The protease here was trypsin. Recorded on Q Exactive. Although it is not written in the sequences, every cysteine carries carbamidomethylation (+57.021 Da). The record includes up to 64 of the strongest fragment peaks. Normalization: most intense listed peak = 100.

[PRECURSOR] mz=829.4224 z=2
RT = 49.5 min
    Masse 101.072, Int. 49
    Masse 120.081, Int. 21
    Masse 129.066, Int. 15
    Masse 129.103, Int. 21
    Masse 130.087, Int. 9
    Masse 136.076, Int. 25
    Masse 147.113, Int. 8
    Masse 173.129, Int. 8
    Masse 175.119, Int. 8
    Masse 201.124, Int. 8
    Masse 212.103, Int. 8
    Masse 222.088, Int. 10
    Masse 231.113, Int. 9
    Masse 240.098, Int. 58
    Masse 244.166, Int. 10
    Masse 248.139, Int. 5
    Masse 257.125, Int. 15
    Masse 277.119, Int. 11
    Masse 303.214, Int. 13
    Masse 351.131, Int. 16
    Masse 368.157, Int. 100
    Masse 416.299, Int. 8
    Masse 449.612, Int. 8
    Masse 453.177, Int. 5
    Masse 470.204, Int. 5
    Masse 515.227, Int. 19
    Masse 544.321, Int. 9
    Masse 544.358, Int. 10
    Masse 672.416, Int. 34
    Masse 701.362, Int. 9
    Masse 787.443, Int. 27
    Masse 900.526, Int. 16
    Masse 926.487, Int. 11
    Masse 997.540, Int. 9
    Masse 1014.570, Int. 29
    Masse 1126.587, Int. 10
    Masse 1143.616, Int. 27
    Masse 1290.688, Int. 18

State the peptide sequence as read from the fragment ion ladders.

The uncharged mass of the precursor at m/z 829.4224 (2+) is 1656.830 Da.

For the y series, read from the C-terminus and start from water plus a proton (19.018):
y1 147.113: +128.095 = K
y2 303.214: +156.101 = R
y3 416.299: +113.085 = L/I
y4 544.358: +128.059 = Q
y5 672.416: +128.058 = Q
y6 787.443: +115.027 = D
y7 900.526: +113.083 = L/I
y8 1014.570: +114.044 = N
y9 1143.616: +129.046 = E
y10 1290.688: +147.072 = F
Intact peptide (MH+) less the final y ion: 367.15 = a gap that this step does not resolve

b-ion series, N-terminus onward, starting at 1.007 (a proton):
b? 240.098: +239.091 = a gap that this step does not resolve
b? 368.157: +128.059 = Q
b? 515.227: +147.070 = F

That gives [gap 239.091]QFENLDQQLRK; these steps do not settle the rest. Mass does not tell L from I, so L stands for either.

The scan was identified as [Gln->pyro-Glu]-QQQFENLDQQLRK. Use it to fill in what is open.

- [Gln->pyro-Glu]-QQ: calculated 239.091, observed 239.091
Total: 1656.822 Da calculated, 1656.830 Da from the precursor.

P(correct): 0.99
Fragment ions:
immonium Q	101.072
immonium F	120.081
y(1)-18	129.103
y(1)-17	130.087
y(1)	147.113
a(2)	212.103
b(2)-18	222.088
b(2)	240.098
QQ internal	257.125
FE internal	277.119
y(2)	303.214
b(3)-17	351.131
b(3)	368.157
y(3)	416.299
b(4)	515.227
y(4)	544.358
y(5)	672.416
y(11)-17^2+	701.362
y(6)	787.443
y(7)	900.526
y(8)-17	997.540
y(8)	1014.570
y(9)-17	1126.587
y(9)	1143.616
y(10)	1290.688